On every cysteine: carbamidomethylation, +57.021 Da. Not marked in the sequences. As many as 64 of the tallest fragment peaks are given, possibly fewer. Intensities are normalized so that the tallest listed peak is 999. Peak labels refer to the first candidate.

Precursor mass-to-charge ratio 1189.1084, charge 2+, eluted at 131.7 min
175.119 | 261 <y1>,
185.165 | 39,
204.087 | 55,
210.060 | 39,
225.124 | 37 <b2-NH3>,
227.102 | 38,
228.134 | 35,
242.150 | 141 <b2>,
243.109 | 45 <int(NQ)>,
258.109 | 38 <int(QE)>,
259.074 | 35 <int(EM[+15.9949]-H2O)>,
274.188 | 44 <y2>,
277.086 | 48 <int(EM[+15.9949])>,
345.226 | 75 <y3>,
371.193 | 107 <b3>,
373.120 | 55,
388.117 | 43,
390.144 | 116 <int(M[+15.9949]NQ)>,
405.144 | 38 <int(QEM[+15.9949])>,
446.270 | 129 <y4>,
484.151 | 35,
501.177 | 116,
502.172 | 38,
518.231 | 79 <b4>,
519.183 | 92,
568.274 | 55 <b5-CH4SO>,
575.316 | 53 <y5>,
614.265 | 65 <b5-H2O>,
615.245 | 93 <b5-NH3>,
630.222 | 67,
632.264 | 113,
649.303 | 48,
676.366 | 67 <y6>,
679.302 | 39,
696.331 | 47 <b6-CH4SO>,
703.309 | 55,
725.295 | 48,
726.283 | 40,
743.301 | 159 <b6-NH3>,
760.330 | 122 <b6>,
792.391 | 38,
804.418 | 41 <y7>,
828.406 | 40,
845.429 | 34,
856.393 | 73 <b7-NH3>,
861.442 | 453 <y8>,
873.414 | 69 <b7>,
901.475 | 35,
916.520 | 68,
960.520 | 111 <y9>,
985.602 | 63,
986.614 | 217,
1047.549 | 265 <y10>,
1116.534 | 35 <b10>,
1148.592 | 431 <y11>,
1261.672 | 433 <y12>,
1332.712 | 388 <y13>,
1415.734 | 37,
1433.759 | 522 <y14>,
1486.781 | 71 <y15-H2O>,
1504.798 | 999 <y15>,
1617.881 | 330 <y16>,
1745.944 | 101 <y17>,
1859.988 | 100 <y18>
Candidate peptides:
  LQEM[+15.9949]NQIATALTSVGQTETAVR [99%]
PTMs: oxidation on M4; Chemical formula: C98H169N29O37S; Calculated mass: 2376.1955 Da; Matched intensity: 80%; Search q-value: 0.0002; Species: Caenorhabditis elegans

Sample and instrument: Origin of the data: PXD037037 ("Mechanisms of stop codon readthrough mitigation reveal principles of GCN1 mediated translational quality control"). The study's record names Caenorhabditis elegans and Homo sapiens. Cleavage enzyme: trypsin. Note that the data were acquired on Q Exactive HF with HCD fragmentation.